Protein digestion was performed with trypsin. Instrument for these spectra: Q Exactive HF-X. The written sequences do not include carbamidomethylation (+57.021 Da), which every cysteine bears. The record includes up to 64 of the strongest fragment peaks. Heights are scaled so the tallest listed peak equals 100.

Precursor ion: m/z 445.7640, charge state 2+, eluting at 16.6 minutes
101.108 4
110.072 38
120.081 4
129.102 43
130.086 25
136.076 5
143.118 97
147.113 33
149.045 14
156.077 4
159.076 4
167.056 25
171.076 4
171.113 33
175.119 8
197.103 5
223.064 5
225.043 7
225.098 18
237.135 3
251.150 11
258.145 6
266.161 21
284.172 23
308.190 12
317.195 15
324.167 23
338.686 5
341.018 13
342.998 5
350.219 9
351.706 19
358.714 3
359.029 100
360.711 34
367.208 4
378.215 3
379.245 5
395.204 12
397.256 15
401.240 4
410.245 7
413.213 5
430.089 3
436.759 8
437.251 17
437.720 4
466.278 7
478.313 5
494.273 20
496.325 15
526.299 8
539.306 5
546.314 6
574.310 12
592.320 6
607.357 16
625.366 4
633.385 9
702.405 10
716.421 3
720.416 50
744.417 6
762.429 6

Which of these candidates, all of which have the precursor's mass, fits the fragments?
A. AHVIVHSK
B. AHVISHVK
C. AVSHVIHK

C
Number of matched b and y ions: 3 for A, 3 for B and 15 for C.

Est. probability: 0.99
Matched peaks:
a2	143.118
y6	720.416
y1-H2O	129.102
H immonium	110.072
y6^2	360.711
y1	147.113
b2	171.113
y1-NH3	130.086
y2	284.172
internal-VSH	324.167
y2-H2O	266.161
b5	494.273
y6-H2O^2	351.706
internal-SH	225.098
precursor-NH3^2	437.251
b6	607.357
y4	496.325
y3	397.256
y5^2	317.195
b4	395.204
internal-IH	251.150
y6-H2O	702.405
y5	633.385
internal-HVI	350.219
precursor-H2O^2	436.759
a5	466.278
y7^2	410.245
b3	258.145
b7	744.417
y4-H2O	478.313
internal-SH-CO	197.103
y3-H2O	379.245
y7-H2O^2	401.240
a4	367.208
K immonium	101.108
a7	716.421
internal-HV	237.135